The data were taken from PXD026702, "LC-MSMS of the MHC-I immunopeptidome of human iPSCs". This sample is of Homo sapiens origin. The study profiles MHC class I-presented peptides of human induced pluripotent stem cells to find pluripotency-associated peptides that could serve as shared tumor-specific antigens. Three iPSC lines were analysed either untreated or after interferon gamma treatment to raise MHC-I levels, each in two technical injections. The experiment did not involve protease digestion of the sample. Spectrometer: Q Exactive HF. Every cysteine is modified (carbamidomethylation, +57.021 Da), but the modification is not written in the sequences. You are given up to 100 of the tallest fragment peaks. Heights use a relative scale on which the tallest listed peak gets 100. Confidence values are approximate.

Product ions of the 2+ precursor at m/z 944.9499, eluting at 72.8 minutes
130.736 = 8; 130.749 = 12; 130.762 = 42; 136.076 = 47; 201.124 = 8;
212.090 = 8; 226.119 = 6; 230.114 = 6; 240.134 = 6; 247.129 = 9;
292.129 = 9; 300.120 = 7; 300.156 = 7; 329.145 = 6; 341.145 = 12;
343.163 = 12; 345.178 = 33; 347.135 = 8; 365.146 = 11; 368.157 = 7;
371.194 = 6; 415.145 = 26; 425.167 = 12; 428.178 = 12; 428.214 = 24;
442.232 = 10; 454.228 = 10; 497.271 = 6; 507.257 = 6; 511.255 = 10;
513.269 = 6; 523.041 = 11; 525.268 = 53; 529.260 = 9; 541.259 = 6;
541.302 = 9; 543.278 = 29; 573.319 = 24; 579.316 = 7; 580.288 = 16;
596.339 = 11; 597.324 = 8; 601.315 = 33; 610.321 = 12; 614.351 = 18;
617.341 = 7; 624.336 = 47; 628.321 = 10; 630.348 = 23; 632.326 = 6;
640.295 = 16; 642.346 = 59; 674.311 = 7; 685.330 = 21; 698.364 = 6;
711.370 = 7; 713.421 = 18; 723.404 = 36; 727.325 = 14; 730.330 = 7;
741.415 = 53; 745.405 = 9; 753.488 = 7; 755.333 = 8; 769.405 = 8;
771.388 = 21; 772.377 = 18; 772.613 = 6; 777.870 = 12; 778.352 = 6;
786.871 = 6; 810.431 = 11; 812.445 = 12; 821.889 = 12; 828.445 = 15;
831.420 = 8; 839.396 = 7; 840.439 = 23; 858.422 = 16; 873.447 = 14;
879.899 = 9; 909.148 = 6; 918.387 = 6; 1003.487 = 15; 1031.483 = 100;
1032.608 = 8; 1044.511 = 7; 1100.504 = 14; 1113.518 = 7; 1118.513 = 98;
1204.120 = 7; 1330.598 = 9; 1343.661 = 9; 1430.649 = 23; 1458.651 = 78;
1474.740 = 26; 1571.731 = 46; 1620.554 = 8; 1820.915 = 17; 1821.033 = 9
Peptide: SPDDPSRYISPDQLADL (confidence 99%)
Mods: none; Formula: C81H125N21O31; Theoretical neutral mass: 1887.8850 Da; Precursor error: +0.1 ppm; Bond coverage: 10 of 16; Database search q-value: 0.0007; Neutral mass: 1887.885 Da
Peak identities: b9 1031.483; b10 1118.513; b13 1458.651; int(PDQLA) 525.268; imm Y 136.076; b14 1571.731; b4 415.145; y13 1474.740; int(DQLA) 428.214; a13 1430.649; y7 771.388; int(PDQLAD) 640.295; y8 858.422; a9 1003.487; b10-H2O 1100.504; int(SPDQ) 428.178; int(PDDP) 425.167; int(PDQ) 341.145; b15++ 821.889; int(PDQL) 454.228; y2 247.129; y5-H2O 541.302; b12 1330.598; b7 755.333; b3 300.120; int(PSRYI) 617.341; y3-H2O 300.156; b8 918.387